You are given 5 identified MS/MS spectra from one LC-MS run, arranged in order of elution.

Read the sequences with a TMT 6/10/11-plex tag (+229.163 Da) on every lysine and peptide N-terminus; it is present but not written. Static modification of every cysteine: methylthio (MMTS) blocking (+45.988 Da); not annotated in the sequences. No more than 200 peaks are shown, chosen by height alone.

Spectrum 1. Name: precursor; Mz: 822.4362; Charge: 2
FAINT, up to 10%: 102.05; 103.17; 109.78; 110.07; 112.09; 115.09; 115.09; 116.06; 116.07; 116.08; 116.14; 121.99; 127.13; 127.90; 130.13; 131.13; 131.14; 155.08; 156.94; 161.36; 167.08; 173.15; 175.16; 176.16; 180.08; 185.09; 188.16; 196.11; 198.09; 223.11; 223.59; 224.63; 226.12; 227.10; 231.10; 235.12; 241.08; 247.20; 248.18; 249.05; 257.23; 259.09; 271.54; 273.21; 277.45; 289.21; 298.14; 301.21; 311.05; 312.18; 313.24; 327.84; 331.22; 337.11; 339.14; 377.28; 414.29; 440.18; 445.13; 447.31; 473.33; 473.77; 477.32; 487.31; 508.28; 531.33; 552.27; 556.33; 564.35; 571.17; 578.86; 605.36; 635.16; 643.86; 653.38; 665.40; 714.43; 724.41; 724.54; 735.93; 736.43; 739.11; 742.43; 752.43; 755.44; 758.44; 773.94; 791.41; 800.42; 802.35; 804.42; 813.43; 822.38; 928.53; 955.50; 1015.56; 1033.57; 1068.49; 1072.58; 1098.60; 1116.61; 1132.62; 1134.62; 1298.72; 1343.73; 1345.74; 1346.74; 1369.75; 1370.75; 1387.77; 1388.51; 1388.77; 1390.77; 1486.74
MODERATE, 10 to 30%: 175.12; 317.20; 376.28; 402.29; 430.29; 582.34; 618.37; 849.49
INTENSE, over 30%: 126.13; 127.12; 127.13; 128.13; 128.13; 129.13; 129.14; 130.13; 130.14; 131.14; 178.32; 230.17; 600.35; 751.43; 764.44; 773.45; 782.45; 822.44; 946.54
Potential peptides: {"SITS(+79.97)PPSTSTK": 0.99}
Elemental formula: C62[13C]8H121N14[15N]2O26P
Monoisotopic mass: 1642.8585 Da
Mass error: -0.4 ppm
Explained peaks: 126.13 is tag reporter; 127.12 is tag reporter; 127.13 is tag reporter; 127.13 is tag reporter; 128.13 is tag reporter; 128.13 is tag reporter; 129.13 is tag reporter; 129.14 is tag reporter; 130.13 is tag reporter; 130.13 is tag reporter; 130.14 is tag reporter; 131.13 is tag reporter; 131.14 is tag reporter; 131.14 is tag reporter; 230.17 is whole tag; 289.21 is a_1; 317.20 is b_1; 376.28 is y_1; 377.28 is y_1 isotope; 402.29 is a_2; 430.29 is b_2; 473.77 is y_7^2+; 477.32 is y_2; 508.28 is y_8-H3PO4^2+; 531.33 is b_3; 564.35 is y_3; 600.35 is b_4-H3PO4; 665.40 is y_4; 773.45 is parent-H3PO4^2+; 813.43 is parent-H2O^2+; 822.44 is parent^2+; 849.49 is y_6; 928.53 is y_7-H2O; 946.54 is y_7; 1015.56 is y_8-H3PO4; 1116.61 is y_9-H3PO4

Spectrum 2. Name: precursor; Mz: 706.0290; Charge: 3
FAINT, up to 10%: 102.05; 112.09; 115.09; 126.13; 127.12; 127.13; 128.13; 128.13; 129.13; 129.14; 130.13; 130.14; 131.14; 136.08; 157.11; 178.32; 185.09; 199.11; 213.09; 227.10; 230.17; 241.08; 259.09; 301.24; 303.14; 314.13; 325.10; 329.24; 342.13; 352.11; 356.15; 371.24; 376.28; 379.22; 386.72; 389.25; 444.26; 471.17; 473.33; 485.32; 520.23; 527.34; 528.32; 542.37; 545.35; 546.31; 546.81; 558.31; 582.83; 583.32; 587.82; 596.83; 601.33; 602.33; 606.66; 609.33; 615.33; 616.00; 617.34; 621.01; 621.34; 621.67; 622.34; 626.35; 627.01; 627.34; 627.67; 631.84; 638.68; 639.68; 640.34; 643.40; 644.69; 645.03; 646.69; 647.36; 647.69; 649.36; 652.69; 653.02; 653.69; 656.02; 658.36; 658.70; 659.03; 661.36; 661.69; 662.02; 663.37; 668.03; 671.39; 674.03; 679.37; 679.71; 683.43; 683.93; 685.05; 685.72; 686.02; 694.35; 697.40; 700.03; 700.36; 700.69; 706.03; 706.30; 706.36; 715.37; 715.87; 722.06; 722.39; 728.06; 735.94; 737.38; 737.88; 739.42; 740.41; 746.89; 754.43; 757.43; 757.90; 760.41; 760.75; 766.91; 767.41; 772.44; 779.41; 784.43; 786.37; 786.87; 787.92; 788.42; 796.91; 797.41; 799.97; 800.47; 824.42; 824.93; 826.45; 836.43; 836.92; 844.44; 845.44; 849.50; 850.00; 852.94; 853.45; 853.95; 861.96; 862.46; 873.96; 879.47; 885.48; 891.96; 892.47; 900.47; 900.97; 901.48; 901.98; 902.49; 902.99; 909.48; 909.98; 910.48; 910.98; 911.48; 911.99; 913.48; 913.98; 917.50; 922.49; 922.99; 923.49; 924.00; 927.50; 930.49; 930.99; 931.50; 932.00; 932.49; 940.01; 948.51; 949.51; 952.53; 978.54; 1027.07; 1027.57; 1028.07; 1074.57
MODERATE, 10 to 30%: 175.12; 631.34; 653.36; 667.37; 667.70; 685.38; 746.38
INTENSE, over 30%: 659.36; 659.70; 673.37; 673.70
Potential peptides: {"VDNLTYRTS(+79.97)PDTLRR": 0.95}
Elemental formula: C84[13C]4H148N26[15N]O31P
Monoisotopic mass: 2115.0677 Da
Mass error: -1.2 ppm
Explained peaks: 112.09 is R-NH3 immonium; 126.13 is tag reporter; 127.12 is tag reporter; 127.13 is tag reporter; 128.13 is tag reporter; 128.13 is tag reporter; 129.13 is tag reporter; 129.14 is tag reporter; 130.13 is tag reporter; 130.14 is tag reporter; 131.14 is tag reporter; 136.08 is Y immonium; 157.11 is y_1-H2O; 175.12 is y_1; 230.17 is whole tag; 301.24 is a_1; 314.13 is internal PDT; 329.24 is b_1; 371.24 is internal TLR; 379.22 is y_6^2+; 444.26 is b_2; 527.34 is y_4-H2O; 528.32 is y_4-NH3; 545.35 is y_4; 546.31 is b_7^2+; 546.81 is b_7^2+ isotope; 558.31 is b_3; 583.32 is internal PDTLR; 587.82 is b_8-H2O^2+; 596.83 is b_8^2+; 631.34 is b_9-H3PO4^2+; 631.84 is b_9-H3PO4^2+ isotope; 643.40 is a_4; 671.39 is b_4; 673.37 is parent-H3PO4^3+; 673.70 is parent-H3PO4^3+ isotope; 700.03 is parent-H2O^3+; 700.36 is parent-NH3^3+; 700.69 is parent-NH3^3+ isotope; 706.03 is parent^3+; 706.36 is parent^3+ isotope; 737.38 is b_11-H3PO4^2+; 737.88 is b_11-H3PO4^2+ isotope; 739.42 is y_6-H2O; 740.41 is y_6-NH3; 754.43 is b_5-H2O; 757.43 is y_6; 772.44 is b_5; 786.37 is b_11^2+; 786.87 is b_11^2+ isotope; 787.92 is y_13-H3PO4^2+; 788.42 is y_13-H3PO4^2+ isotope; 826.45 is y_7-H3PO4; 836.92 is y_13^2+; 844.44 is b_13-H3PO4^2+; 845.44 is y_14-H3PO4^2+; 917.50 is b_6-H2O; 922.49 is b_14-H3PO4^2+; 922.99 is b_14-H3PO4^2+ isotope; 923.49 is b_14-H3PO4^2+ 2nd isotope; 924.00 is b_14-H3PO4^2+ 3rd isotope; 927.50 is y_8-H3PO4; 1074.57 is b_7-NH3

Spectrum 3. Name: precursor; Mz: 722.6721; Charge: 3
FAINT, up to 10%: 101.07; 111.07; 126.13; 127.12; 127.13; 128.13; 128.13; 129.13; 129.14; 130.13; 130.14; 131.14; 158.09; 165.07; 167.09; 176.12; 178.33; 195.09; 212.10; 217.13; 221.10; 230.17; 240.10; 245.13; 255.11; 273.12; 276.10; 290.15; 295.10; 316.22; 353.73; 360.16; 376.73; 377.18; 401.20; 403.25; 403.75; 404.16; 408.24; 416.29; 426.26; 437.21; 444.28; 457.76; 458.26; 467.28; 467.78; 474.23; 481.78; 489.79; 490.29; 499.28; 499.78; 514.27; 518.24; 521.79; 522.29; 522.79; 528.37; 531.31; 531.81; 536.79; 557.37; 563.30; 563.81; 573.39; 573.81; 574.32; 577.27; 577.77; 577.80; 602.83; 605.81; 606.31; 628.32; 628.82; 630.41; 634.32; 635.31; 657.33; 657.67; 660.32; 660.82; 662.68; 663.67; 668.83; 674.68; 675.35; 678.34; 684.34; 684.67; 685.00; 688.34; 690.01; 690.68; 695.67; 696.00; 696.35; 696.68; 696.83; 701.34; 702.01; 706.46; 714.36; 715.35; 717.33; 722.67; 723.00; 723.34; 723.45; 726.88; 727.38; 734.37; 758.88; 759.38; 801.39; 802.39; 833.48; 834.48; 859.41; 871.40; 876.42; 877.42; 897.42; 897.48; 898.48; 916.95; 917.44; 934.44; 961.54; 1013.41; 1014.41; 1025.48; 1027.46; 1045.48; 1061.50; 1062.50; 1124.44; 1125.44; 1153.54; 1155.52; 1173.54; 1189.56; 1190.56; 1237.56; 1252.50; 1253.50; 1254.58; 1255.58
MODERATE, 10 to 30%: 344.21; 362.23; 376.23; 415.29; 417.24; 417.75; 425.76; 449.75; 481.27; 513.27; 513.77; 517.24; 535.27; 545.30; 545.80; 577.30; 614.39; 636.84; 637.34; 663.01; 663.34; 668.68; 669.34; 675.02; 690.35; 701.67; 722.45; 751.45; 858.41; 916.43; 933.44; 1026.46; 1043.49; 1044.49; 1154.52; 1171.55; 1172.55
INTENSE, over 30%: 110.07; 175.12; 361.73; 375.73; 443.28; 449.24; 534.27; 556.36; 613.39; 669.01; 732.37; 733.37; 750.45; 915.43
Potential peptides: {"NVLGHM(+15.99)QQGGS(+79.97)PTPFDR": 0.99}
Elemental formula: C86[13C]4H142N26[15N]O31PS
Monoisotopic mass: 2164.9928 Da
Mass error: +0.8 ppm
Explained peaks: 101.07 is Q immonium; 110.07 is H immonium; 111.07 is H immonium isotope; 126.13 is tag reporter; 127.12 is tag reporter; 127.13 is tag reporter; 128.13 is tag reporter; 128.13 is tag reporter; 129.13 is tag reporter; 129.14 is tag reporter; 130.13 is tag reporter; 130.14 is tag reporter; 131.14 is tag reporter; 158.09 is y_1-NH3; 167.09 is internal GH-CO; 175.12 is y_1; 176.12 is y_1 isotope; 195.09 is internal GH; 217.13 is internal PF-CO; 230.17 is whole tag; 245.13 is internal PF; 273.12 is y_2-NH3; 276.10 is internal M(+15.99)Q; 290.15 is y_2; 316.22 is a_1; 344.21 is b_1; 360.16 is internal PFD; 375.73 is b_5^2+; 376.23 is b_5^2+ isotope; 376.73 is b_5^2+ 2nd isotope; 401.20 is y_7-H3PO4^2+; 404.16 is internal M(+15.99)QQ; 415.29 is a_2; 416.29 is a_2 isotope; 437.21 is y_3; 443.28 is b_2; 444.28 is b_2 isotope; 449.24 is b_6^2+; 449.75 is b_6^2+ isotope; 513.27 is b_7^2+; 513.77 is b_7^2+ isotope; 514.27 is b_7^2+ 2nd isotope; 517.24 is y_4-NH3; 518.24 is y_4-NH3 isotope; 528.37 is a_3; 534.27 is y_4; 535.27 is y_4 isotope; 556.36 is b_3; 557.37 is b_3 isotope; 577.30 is b_8^2+; 577.80 is b_8^2+ isotope; 605.81 is b_9^2+; 606.31 is b_9^2+ isotope; 613.39 is b_4; 614.39 is b_4 isotope; 634.32 is b_10^2+; 635.31 is y_5; 668.83 is b_11-H3PO4^2+; 690.01 is parent-H3PO4^3+; 701.34 is parent-CH4SO^3+; 714.36 is y_6-H2O; 715.35 is y_6-H2O isotope; 722.45 is a_5; 722.67 is parent^3+; 732.37 is y_6; 733.37 is y_6 isotope; 734.37 is y_6 2nd isotope; 750.45 is b_5; 751.45 is b_5 isotope; 801.39 is y_7-H3PO4; 802.39 is y_7-H3PO4 isotope; 833.48 is b_6-CH4SO; 834.48 is b_6-CH4SO isotope; 858.41 is y_8-H3PO4; 859.41 is y_8-H3PO4 isotope; 897.48 is b_6; 898.48 is b_6 isotope; 915.43 is y_9-H3PO4; 916.43 is y_9-H3PO4 isotope; 917.44 is y_9-H3PO4 2nd isotope; 961.54 is b_7-CH4SO; 1013.41 is y_9; 1014.41 is y_9 isotope; 1043.49 is y_10-H3PO4; 1044.49 is y_10-H3PO4 isotope; 1045.48 is y_10-H3PO4 2nd isotope; 1124.44 is y_10-NH3; 1125.44 is y_10-NH3 isotope; 1171.55 is y_11-H3PO4; 1172.55 is y_11-H3PO4 isotope; 1173.54 is y_11-H3PO4 2nd isotope; 1252.50 is y_11-NH3; 1253.50 is y_11-NH3 isotope

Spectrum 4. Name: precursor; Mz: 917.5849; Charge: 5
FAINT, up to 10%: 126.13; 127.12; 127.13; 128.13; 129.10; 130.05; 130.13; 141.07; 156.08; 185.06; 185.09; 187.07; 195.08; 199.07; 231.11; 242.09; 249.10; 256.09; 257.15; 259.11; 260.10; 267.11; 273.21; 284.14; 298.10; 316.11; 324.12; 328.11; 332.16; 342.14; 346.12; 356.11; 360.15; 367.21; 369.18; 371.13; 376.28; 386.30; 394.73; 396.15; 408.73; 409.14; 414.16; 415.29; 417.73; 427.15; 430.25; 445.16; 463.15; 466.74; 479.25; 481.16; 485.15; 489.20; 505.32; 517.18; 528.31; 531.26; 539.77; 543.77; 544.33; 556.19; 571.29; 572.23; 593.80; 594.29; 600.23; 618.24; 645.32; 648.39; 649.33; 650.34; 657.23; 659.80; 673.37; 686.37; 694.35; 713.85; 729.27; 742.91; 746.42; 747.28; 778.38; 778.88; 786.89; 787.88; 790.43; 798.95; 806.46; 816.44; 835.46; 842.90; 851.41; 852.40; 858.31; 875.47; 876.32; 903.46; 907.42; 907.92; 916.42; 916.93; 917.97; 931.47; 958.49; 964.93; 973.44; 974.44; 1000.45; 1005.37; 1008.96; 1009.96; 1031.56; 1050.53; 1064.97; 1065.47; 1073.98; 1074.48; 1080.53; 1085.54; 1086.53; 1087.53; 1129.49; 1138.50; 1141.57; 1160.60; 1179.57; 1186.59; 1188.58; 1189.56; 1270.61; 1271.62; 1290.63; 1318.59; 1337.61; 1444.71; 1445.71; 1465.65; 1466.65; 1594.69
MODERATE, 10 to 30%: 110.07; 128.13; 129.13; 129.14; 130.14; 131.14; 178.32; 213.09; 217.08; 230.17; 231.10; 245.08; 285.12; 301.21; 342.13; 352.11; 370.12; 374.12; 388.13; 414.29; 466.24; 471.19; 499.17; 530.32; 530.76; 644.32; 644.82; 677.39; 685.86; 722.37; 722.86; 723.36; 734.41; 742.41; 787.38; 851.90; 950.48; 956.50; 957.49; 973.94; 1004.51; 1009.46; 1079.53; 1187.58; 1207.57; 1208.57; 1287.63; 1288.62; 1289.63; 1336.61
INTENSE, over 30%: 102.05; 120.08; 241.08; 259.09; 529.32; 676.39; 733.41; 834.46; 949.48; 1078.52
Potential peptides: {"AIDFGTDEEEEEEEFT(+79.97)EEEADEEEGVTTEGKEEHQ": 0.99}
Elemental formula: C182[13C]8H282N41[15N]2O86P
Monoisotopic mass: 4582.8962 Da
Mass error: -1.8 ppm
Explained peaks: 102.05 is E immonium; 110.07 is H immonium; 120.08 is F immonium; 126.13 is tag reporter; 127.12 is tag reporter; 127.13 is tag reporter; 128.13 is tag reporter; 128.13 is tag reporter; 129.13 is tag reporter; 129.14 is tag reporter; 130.13 is tag reporter; 130.14 is tag reporter; 131.14 is tag reporter; 230.17 is whole tag; 267.11 is y_2-NH3; 273.21 is a_1; 284.14 is y_2; 298.10 is internal EAD-H2O; 301.21 is b_1; 316.11 is internal EAD; 328.11 is internal TDE-H2O; 346.12 is internal TDE; 356.11 is internal DEE-H2O; 370.12 is internal EEE-H2O; 371.13 is internal EEE-H2O isotope; 374.12 is internal DEE; 386.30 is a_2; 388.13 is internal EEE; 396.15 is y_3-NH3; 414.29 is b_2; 415.29 is b_2 isotope; 445.16 is internal EEAD; 517.18 is internal EEEE; 529.32 is b_3; 530.32 is b_3 isotope; 544.33 is internal EGK; 593.80 is y_8^2+; 644.32 is y_9^2+; 648.39 is a_4; 673.37 is internal EGKE; 676.39 is b_4; 677.39 is b_4 isotope; 713.85 is y_11-NH3^2+; 722.37 is y_11^2+; 733.41 is b_5; 734.41 is b_5 isotope; 778.38 is y_12-NH3^2+; 778.88 is y_12-NH3^2+ isotope; 786.89 is y_12^2+; 806.46 is a_6; 816.44 is b_6-H2O; 834.46 is b_6; 835.46 is b_6 isotope; 842.90 is y_13-NH3^2+; 851.41 is y_13^2+; 907.42 is y_14-NH3^2+; 907.92 is y_14-NH3^2+ isotope; 931.47 is b_7-H2O; 949.48 is b_7; 950.48 is b_7 isotope; 956.50 is y_6; 964.93 is y_15-NH3^2+; 973.44 is y_15^2+; 1000.45 is y_16-NH3^2+; 1008.96 is y_16^2+; 1050.53 is a_8; 1064.97 is y_17-NH3^2+; 1065.47 is y_17-NH3^2+ isotope; 1078.52 is b_8; 1079.53 is b_8 isotope; 1080.53 is b_8 2nd isotope; 1085.54 is y_7; 1129.49 is y_18-NH3^2+; 1179.57 is a_9; 1186.59 is y_8; 1189.56 is b_9-H2O; 1207.57 is b_9; 1208.57 is b_9 isotope; 1270.61 is y_9-NH3; 1271.62 is y_9-NH3 isotope; 1287.63 is y_9; 1318.59 is b_10-H2O; 1336.61 is b_10; 1337.61 is b_10 isotope; 1465.65 is b_11; 1466.65 is b_11 isotope; 1594.69 is b_12

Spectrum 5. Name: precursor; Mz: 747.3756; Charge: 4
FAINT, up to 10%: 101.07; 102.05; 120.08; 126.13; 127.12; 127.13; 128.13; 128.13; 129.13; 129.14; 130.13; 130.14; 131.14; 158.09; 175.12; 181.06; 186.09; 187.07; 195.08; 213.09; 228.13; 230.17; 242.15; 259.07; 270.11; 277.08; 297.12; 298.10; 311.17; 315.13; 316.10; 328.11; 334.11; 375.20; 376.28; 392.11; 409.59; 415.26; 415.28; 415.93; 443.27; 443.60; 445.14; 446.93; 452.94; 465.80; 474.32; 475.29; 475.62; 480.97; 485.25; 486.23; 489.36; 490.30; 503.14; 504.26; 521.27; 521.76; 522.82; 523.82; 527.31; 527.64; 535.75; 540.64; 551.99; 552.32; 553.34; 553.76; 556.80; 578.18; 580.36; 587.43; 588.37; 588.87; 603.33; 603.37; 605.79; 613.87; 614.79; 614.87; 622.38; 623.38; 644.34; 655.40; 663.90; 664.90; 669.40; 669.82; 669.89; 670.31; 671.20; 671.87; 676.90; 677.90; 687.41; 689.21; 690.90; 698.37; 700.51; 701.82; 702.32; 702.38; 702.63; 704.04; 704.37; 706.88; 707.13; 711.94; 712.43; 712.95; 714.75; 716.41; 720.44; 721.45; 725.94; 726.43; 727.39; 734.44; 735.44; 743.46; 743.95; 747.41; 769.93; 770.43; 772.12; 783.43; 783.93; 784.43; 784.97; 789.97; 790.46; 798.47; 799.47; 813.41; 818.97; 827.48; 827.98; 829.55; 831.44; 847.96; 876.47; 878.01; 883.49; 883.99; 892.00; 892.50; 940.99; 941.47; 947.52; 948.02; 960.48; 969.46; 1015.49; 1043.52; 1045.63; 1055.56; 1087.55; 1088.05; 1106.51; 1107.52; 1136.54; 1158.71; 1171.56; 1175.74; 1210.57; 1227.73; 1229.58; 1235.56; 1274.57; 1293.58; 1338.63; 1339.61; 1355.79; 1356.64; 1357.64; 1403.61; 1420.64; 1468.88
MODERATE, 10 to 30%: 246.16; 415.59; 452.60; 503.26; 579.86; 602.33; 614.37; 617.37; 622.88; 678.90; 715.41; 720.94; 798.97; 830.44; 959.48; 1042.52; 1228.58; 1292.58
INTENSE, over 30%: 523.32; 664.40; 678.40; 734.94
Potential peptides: {"KLETDIS(+79.97)QIQGEM(+15.99)EDIVQEAR": 0.99}
Elemental formula: C117[13C]8H211N30[15N]2O47PS
Monoisotopic mass: 2985.4772 Da
Mass error: -1.3 ppm
Explained peaks: 101.07 is Q immonium; 102.05 is E immonium; 126.13 is tag reporter; 127.12 is tag reporter; 127.13 is tag reporter; 128.13 is tag reporter; 128.13 is tag reporter; 129.13 is tag reporter; 129.14 is tag reporter; 130.13 is tag reporter; 130.14 is tag reporter; 131.14 is tag reporter; 158.09 is y_1-NH3; 175.12 is y_1; 186.09 is internal QG; 187.07 is internal GE; 228.13 is internal VQ; 230.17 is whole tag; 242.15 is internal QI; 246.16 is y_2; 259.07 is internal EM(+15.99)-H2O; 277.08 is internal EM(+15.99); 297.12 is internal QGE-H2O; 315.13 is internal QGE; 316.10 is internal GEM(+15.99)-H2O; 334.11 is internal GEM(+15.99); 375.20 is y_3; 392.11 is internal M(+15.99)ED; 415.28 is b_3^2+; 465.80 is b_4^2+; 485.25 is y_4-H2O; 486.23 is y_4-NH3; 503.26 is y_4; 504.26 is y_4 isotope; 521.76 is y_9-CH4SO^2+; 523.32 is b_5^2+; 523.82 is b_5^2+ isotope; 553.76 is y_9^2+; 579.86 is b_6^2+; 580.36 is b_6^2+ isotope; 587.43 is b_1; 602.33 is y_5; 603.33 is y_5 isotope; 614.37 is b_7-H3PO4^2+; 614.87 is b_7-H3PO4^2+ isotope; 678.40 is b_8-H3PO4^2+; 678.90 is b_8-H3PO4^2+ isotope; 700.51 is b_2; 701.82 is y_12-H2O^2+; 702.32 is y_12-H2O^2+ isotope; 715.41 is y_6; 716.41 is y_6 isotope; 727.39 is b_8^2+; 734.94 is b_9-H3PO4^2+; 735.44 is b_9-H3PO4^2+ isotope; 783.93 is b_9^2+; 784.43 is b_9^2+ isotope; 798.97 is b_10-H3PO4^2+; 799.47 is b_10-H3PO4^2+ isotope; 813.41 is y_7-NH3; 827.48 is b_11-H3PO4^2+; 827.98 is b_11-H3PO4^2+ isotope; 829.55 is b_3; 830.44 is y_7; 831.44 is y_7 isotope; 847.96 is b_10^2+; 876.47 is b_11^2+; 892.00 is b_12-H3PO4^2+; 892.50 is b_12-H3PO4^2+ isotope; 940.99 is b_12^2+; 941.47 is y_8-H2O; 959.48 is y_8; 960.48 is y_8 isotope; 1042.52 is y_9-CH4SO; 1043.52 is y_9-CH4SO isotope; 1045.63 is b_5; 1087.55 is b_15-H3PO4^2+; 1088.05 is b_15-H3PO4^2+ isotope; 1106.51 is y_9; 1107.52 is y_9 isotope; 1136.54 is b_15^2+; 1158.71 is b_6; 1171.56 is y_10-CH4SO; 1227.73 is b_7-H3PO4; 1228.58 is y_11-CH4SO; 1229.58 is y_11-CH4SO isotope; 1235.56 is y_10; 1274.57 is y_11-H2O; 1292.58 is y_11; 1293.58 is y_11 isotope; 1355.79 is b_8-H3PO4; 1356.64 is y_12-CH4SO; 1357.64 is y_12-CH4SO isotope; 1403.61 is y_12-NH3; 1420.64 is y_12; 1468.88 is b_9-H3PO4

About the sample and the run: The sample derives from Mus musculus. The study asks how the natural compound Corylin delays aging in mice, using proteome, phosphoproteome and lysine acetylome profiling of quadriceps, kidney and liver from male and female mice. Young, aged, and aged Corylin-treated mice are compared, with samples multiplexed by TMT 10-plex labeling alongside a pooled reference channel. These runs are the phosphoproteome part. The sample: strain: C57BL/6J; material: quadriceps muscle; extract: TiO2 phosphopeptide enrichment (acetyl-lysine flow-through); sex: female; mixed groups: young, aged, aged + Corylin, pooled reference. Proteins were subjected to digestion with trypsin. The mass spectrometer was Orbitrap Fusion Lumos.